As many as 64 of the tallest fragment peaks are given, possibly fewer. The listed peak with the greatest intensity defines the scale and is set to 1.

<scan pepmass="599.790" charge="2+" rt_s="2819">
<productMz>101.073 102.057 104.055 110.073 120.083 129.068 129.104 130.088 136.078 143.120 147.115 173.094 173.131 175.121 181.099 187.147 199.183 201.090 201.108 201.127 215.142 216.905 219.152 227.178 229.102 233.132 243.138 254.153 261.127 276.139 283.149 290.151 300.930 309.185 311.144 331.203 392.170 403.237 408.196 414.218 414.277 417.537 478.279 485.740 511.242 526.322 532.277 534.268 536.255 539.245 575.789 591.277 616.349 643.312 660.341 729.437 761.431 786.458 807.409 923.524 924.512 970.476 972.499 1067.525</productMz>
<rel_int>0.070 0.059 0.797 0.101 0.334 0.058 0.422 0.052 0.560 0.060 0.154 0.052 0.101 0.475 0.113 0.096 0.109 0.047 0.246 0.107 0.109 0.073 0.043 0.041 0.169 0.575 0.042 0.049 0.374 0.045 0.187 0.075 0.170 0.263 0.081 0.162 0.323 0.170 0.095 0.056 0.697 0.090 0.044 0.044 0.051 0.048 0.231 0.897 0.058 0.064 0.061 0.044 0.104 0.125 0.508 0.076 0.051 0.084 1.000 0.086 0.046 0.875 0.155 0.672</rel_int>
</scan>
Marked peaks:
  175.121 y1 +R
  290.151 y2 +D
  403.237 y3 +I
  532.277 y4 +E
  660.341 y5 +Q
  807.409 y6 +F
  970.476 y7 +Y
  485.740 y7^2
  1067.525 y8 +P
  534.268 y8^2
  229.102 b2 +MP
  392.170 b3 +Y
  539.245 b4 +F
  643.312 y5-NH3
  201.108 a2
  511.242 a4
  591.277 p-NH3^2
  215.142 int(EI-CO)
  233.132 int(PY-CO)
  243.138 int(EI)
  261.127 int(PY)
  276.139 int(FQ)
  283.149 int(YF-CO)
  311.144 int(YF)
  408.196 int(PYF)
  536.255 int(PYFQ)
  101.073 immonium Q
  102.057 immonium E
  104.055 immonium M
  120.083 immonium F
  136.078 immonium Y
Peptide: MPYFQEIDR, firm
Modifications: none; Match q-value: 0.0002; Measured neutral mass: 1197.565 Da

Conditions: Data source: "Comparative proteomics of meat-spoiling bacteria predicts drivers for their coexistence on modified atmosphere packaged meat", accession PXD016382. Sample conditions: material: bacterial cells; medium: meat simulation medium; time: exponential growth phase. Cleaved with trypsin. For these measurements the instrument was Q Exactive HF-X and fragmentation was done by HCD.